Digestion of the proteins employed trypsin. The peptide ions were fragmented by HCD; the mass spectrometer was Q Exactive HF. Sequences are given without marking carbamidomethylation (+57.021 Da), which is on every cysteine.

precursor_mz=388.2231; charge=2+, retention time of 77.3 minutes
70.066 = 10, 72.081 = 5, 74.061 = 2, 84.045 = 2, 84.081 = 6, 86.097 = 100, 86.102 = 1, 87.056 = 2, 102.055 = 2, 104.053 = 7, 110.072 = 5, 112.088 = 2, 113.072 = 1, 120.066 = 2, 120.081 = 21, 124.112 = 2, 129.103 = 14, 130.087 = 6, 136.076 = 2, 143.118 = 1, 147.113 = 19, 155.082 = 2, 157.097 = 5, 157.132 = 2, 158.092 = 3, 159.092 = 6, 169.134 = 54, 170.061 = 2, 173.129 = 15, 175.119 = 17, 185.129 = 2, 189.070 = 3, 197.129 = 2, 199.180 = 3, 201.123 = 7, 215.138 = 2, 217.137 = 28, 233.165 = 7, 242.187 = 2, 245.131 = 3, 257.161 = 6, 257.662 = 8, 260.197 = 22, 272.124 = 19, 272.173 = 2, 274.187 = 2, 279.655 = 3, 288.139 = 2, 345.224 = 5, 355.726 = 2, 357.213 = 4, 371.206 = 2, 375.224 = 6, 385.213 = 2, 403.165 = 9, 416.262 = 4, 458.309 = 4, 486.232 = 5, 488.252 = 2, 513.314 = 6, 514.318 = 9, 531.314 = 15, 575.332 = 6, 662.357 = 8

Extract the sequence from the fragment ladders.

The precursor ion (m/z 388.2231, charge 2+) has a neutral mass of 774.432 Da.

Beginning at water plus a proton (19.018), read the y ions from the C-terminus:
y1 147.113: +128.095 = K
y2 260.197: +113.084 = L/I
y3 375.224: +115.027 = D
y(n) 531.314: +156.090 = a gap, perhaps R, or G + V
y(n) 662.357: +131.043 = M
Between the last y ion and the whole peptide (MH+): 113.08 = L/I

The steps fix LM<gap 156.090>DLK, where a mass stands for residues that they leave open. I and L are not distinguished.

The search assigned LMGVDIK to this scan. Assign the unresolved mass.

The gap of 156.090 is GV, calculated 156.090.
The whole peptide comes to 774.431 Da, against 774.432 measured.

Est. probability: 0.99
What each peak is:
147.11 y_1
260.20 y_2
375.22 y_3
531.31 y_5
662.36 y_6
245.13 b_2
129.10 y_1-H2O
130.09 y_1-NH3
242.19 y_2-H2O
357.21 y_3-H2O
217.14 a_2
157.10 internal GV
189.07 internal MG
272.12 internal GVD
288.14 internal MGV
403.17 internal MGVD
72.08 immonium V
84.08 immonium K-NH3
86.10 immonium L/I
104.05 immonium M